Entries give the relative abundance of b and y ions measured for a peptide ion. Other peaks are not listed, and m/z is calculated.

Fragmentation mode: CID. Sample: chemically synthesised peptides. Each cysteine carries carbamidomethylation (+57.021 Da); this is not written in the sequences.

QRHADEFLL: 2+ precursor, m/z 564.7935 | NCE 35
(245.186 0.050)[y2] (285.167 0.020)[b2] (304.649 0.020)[b5++] (369.170 0.030)[b6++] (392.254 0.030)[y3]
(442.704 0.500)[b7++] (493.263 0.020)[b4] (499.246 1.000)[b8++] (521.297 0.020)[y4] (608.290 0.040)[b5]
(737.333 0.050)[b6] (844.420 0.040)[y7] (884.401 0.130)[b7] (997.485 0.020)[b8]

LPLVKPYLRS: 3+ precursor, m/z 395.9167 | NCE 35
(211.144 0.125)[b2] (318.179 0.083)[y5++] (382.227 0.083)[y6++] (431.761 0.083)[y7++] (488.303 0.875)[y8++]
(536.829 1.000)[y9++] (635.351 0.083)[y5]

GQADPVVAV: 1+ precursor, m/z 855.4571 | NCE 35
(372.151 0.020)[b4] (484.313 0.160)[y5] (568.273 0.220)[b6] (599.340 0.030)[y6] (667.341 1.000)[b7]
(670.377 0.020)[y7] (738.378 0.710)[b8]

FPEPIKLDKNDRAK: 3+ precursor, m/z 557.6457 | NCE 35
(245.128 0.050)[b2] (302.164 0.020)[y5++] (356.705 0.020)[b6++] (366.212 0.101)[y6++] (374.171 0.111)[b3]
(470.761 0.283)[b8++] (480.267 0.030)[y8++] (489.278 0.020)[y4] (534.808 0.050)[b9++] (544.315 0.020)[y9++]
(591.830 0.020)[b10++] (600.857 0.020)[y10++] (603.321 0.071)[y5] (649.383 1.000)[y11++] (712.403 0.020)[b6]
(713.904 0.374)[y12++] (727.394 0.010)[b12++] (731.416 0.040)[y6] (762.431 0.404)[y13++] (846.443 0.010)[y7]
(940.514 0.061)[b8]

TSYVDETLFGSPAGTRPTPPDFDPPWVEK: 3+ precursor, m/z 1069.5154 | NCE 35
(375.224 0.010)[y3] (378.208 0.030)[y6++] (435.721 0.020)[y7++] (451.219 0.030)[b4] (509.256 0.020)[y8++]
(561.303 0.030)[y4] (566.246 0.030)[b5] (615.295 0.040)[y10++] (658.356 0.030)[y5] (663.822 0.140)[y11++]
(695.288 0.050)[b6] (714.346 0.040)[y12++] (755.409 0.950)[y6] (762.872 0.090)[y13++] (796.336 0.060)[b7]
(840.923 0.050)[y14++] (841.905 0.050)[b16++] (870.436 0.040)[y7] (890.431 0.040)[b17++] (891.446 0.250)[y15++]
(909.420 0.140)[b8] (919.957 0.190)[y16++] (940.955 0.100)[b18++] (955.476 0.070)[y17++] (989.481 0.030)[b19++]
(1004.002 1.000)[y18++] (1017.504 0.100)[y8] (1047.518 0.680)[y19++] (1056.488 0.170)[b9] (1076.029 0.020)[y20++]
(1095.521 0.090)[b21++] (1113.510 0.070)[b10] (1132.531 0.060)[y9] (1149.563 0.970)[y21++] (1169.055 0.050)[b22++]
(1200.542 0.140)[b11] (1206.105 0.380)[y22++] (1226.569 0.290)[b23++] (1229.584 0.080)[y10] (1256.629 0.270)[y23++]
(1275.095 0.040)[b24++] (1321.150 0.200)[y24++] (1323.622 0.030)[b25++] (1326.636 0.160)[y11] (1368.632 0.110)[b13]
(1378.664 0.400)[y25++] (1416.661 0.050)[b26++] (1425.653 0.030)[b14] (1428.198 0.170)[y26++] (1466.195 0.030)[b27++]
(1509.730 0.060)[y27++] (1524.737 0.100)[y13] (1526.701 0.030)[b15] (1530.717 0.050)[b28++] (1680.838 0.010)[y14]
(1682.802 0.050)[b16] (1880.902 0.040)[b18]

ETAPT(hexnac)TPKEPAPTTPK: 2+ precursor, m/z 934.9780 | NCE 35
(302.135 0.020)[b3] (345.213 0.020)[y3] (446.261 0.010)[y4] (515.259 0.010)[b8++] (533.301 0.020)[y10++]
(543.314 0.200)[y5] (579.780 0.010)[b9++] (583.824 0.040)[y11++] (628.306 0.010)[b10++] (703.314 0.040)[b5]
(711.404 0.630)[y7] (712.351 0.230)[b12++] (735.888 0.020)[y12++] (762.875 0.050)[b13++] (784.414 1.000)[y13++]
(804.362 0.050)[b6] (819.933 0.490)[y14++] (840.446 0.130)[y8] (861.925 0.020)[b15++] (870.457 0.250)[y15++]
(901.415 0.040)[b7] (968.541 0.040)[y9] (1029.510 0.020)[b8] (1065.594 0.780)[y10] (1158.552 0.220)[b9]
(1166.642 0.120)[y11] (1326.642 0.150)[b11] (1423.695 0.160)[b12] (1470.769 0.030)[y12] (1524.743 0.020)[b13]
(1567.821 0.030)[y13] (1625.791 0.090)[b14]

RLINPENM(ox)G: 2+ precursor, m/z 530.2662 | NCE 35
(223.075 0.110)[y2] (270.192 0.020)[b2] (337.118 0.170)[y3] (383.277 0.390)[b3] (419.233 0.040)[b7++]
(466.160 0.030)[y4] (492.750 0.910)[b8++] (497.319 1.000)[b4] (563.213 0.810)[y5] (594.372 0.010)[b5]
(677.256 0.290)[y6] (723.415 0.220)[b6] (790.340 0.020)[y7] (837.458 0.180)[b7]

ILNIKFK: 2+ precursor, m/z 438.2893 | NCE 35
(147.113 0.020)[y1] (227.175 0.120)[b2] (294.181 0.060)[y2] (325.205 0.040)[y5++] (341.218 0.120)[b3]
(365.237 0.010)[b6++] (381.747 0.280)[y6++] (422.276 0.110)[y3] (454.302 0.020)[b4] (535.360 0.060)[y4]
(582.397 0.020)[b5] (649.403 1.000)[y5] (729.466 0.040)[b6] (762.487 0.090)[y6]

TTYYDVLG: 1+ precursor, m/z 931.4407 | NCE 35
(529.229 0.020)[b4] (566.282 0.020)[y5] (644.256 0.090)[b5] (729.345 0.040)[y6] (743.325 0.670)[b6]
(856.409 1.000)[b7]

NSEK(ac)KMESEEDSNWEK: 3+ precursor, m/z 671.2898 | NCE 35
(202.082 0.010)[b2] (276.155 0.010)[y2] (331.125 1.000)[b3] (332.158 0.050)[y5++] (445.208 0.020)[b7++]
(454.193 0.020)[y7++] (462.235 0.030)[y3] (488.724 0.010)[b8++] (501.230 0.050)[b4] (518.715 0.010)[y8++]
(553.245 0.050)[b9++] (562.231 0.050)[y9++] (576.278 0.030)[y4] (617.766 0.090)[b10++] (626.752 0.020)[y10++]
(629.325 0.020)[b5] (663.310 0.100)[y5] (718.796 0.010)[b12++] (756.320 0.060)[y12++] (760.366 0.020)[b6]
(775.817 0.020)[b13++] (778.337 0.120)[y6] (841.372 0.160)[y13++] (868.857 0.020)[b14++] (889.408 0.050)[b7]
(905.894 0.180)[y14++] (907.379 0.180)[y7] (933.378 0.050)[b15++] (949.410 0.020)[y15++] (976.440 0.020)[b8]
(1036.422 0.030)[y8] (1105.483 0.010)[b9] (1123.454 0.040)[y9]